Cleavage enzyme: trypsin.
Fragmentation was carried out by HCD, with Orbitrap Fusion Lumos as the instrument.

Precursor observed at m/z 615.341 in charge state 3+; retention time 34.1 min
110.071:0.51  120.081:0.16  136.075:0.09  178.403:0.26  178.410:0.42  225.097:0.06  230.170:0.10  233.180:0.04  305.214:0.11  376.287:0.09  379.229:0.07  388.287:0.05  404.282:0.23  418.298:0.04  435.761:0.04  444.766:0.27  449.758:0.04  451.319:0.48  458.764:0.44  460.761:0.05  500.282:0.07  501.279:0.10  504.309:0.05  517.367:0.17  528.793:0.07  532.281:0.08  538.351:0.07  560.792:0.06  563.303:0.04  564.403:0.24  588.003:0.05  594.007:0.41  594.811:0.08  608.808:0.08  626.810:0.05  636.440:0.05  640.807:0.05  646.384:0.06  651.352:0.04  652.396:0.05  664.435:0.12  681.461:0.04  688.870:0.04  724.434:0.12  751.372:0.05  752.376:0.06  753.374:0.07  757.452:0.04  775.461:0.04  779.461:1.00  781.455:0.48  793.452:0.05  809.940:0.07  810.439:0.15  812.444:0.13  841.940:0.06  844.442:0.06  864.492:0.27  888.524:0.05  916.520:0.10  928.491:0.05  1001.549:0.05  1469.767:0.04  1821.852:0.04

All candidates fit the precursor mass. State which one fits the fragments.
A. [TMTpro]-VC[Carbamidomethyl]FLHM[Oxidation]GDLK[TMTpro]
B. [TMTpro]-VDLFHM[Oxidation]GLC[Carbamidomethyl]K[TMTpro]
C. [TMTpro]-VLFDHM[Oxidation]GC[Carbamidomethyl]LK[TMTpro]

Selected: C, [TMTpro]-VLFDHM[Oxidation]GC[Carbamidomethyl]LK[TMTpro]. For the b and y ions, the match counts are 4 for A, 10 for B and 14 for C.

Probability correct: 0.99
Labelled peaks: 110.071 Imm-H; 120.081 Imm-F; 305.214 tag ion; 376.287 a1; 404.282 b1; 449.758 b5-H2O(2+); 451.319 y1; 458.764 b5(2+); 517.367 b2; 532.281 b6(2+); 560.792 b7(2+); 564.403 y2; 594.007 p-CH4SO(3+); 636.440 a3; 640.807 b8(2+); 664.435 b3; 724.434 y3; 779.461 b4; 781.455 y4; 864.492 y5-CH4SO; 888.524 a5; 916.520 b5; 928.491 y5; 1001.549 y6-CH4SO